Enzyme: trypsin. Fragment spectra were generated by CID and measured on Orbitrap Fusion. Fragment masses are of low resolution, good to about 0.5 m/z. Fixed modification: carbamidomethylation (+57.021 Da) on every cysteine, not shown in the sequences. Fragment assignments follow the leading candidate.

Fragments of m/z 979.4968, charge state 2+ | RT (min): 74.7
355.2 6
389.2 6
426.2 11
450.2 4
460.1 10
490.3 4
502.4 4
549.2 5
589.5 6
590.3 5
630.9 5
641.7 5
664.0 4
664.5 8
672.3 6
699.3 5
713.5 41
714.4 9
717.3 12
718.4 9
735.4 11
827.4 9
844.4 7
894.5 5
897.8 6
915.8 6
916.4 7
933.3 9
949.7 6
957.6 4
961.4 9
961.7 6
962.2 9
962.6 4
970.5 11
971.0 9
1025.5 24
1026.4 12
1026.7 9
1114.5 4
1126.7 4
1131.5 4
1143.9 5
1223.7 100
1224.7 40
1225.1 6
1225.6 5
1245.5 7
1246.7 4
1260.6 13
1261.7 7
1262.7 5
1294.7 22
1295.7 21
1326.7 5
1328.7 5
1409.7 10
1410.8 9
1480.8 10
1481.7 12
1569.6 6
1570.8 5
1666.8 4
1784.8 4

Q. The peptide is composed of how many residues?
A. The peptide is 18 residues long.

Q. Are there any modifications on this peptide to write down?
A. No reportable modification.

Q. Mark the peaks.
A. y3 389.2 | a4 450.2 | b4-H2O 460.1 | y4 502.4 | b5 549.2 | y6 713.5 | y6 isotope 714.4 | b7-H2O 717.3 | b7 735.4 | y7 827.4 | b9-NH3 916.4 | b9 933.3 | prec-H2O^2 970.5 | y9 1025.5 | y9 isotope 1026.4 | b11-NH3 1114.5 | y10 1126.7 | b11 1131.5 | y11 1223.7 | y11 isotope 1224.7 | b12 1245.5 | b12 isotope 1246.7 | y12 1294.7 | y12 isotope 1295.7 | y13 1409.7 | y13 isotope 1410.8 | y14 1480.8 | b15 1569.6 | b15 isotope 1570.8 | y16 1666.8

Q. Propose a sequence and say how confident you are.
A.
  YQSVADAPTPTNPNITLR, probability 99%

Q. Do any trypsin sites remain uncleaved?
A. No.

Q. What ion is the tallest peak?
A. You are looking at y11 at m/z 1223.7, which corresponds to the last 11 residues (PTPTNPNITLR), charge 1+.

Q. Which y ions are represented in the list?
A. y3, y4, y6, y7, y9, y10, y11, y12, y13, y14 and y16.

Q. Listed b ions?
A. b5, b7, b9, b11, b12 and b15.